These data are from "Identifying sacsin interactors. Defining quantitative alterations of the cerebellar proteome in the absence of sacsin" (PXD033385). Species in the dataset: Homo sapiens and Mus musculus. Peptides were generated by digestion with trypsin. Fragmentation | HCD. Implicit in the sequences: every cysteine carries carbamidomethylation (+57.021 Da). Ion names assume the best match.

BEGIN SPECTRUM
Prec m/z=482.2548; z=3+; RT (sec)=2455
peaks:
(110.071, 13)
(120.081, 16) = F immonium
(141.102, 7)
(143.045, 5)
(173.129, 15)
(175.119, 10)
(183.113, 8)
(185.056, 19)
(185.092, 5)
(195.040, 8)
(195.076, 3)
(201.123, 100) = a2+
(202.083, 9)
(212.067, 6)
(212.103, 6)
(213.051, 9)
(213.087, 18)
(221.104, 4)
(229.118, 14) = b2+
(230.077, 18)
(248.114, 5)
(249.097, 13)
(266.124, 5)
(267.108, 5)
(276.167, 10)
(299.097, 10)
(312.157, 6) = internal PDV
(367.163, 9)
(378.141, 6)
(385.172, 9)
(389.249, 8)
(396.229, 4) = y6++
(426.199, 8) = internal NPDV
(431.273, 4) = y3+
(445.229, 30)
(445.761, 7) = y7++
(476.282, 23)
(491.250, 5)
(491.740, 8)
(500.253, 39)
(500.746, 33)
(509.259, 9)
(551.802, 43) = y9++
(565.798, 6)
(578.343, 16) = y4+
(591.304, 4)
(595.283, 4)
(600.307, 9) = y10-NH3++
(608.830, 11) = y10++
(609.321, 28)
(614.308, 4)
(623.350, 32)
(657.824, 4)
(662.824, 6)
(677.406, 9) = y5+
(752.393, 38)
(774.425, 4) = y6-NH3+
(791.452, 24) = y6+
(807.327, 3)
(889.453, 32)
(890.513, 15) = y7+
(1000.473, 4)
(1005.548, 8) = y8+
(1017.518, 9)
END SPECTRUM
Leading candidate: DLNPDVNVFQRK
Reliability: 0.99
Chemical formula: C63H101N19O20
Precursor error: -3.1 ppm
Share of listed intensity explained: 35%
Backbone bonds with an ion: 8 of 11
Precursor neutral mass: 1443.743 Da
Order taken from the database: D1-L2, Q10-K12
Looks chimeric with: DNSIQHEFSLTR, charge 3, m/z 482.90; its peaks: y1+ at 175.119 | b2+ at 230.077 | y2+ at 276.167 | y3+ at 389.249 | y4+ at 476.282 | y5+ at 623.350 | y6+ at 752.393 | y7+ at 889.453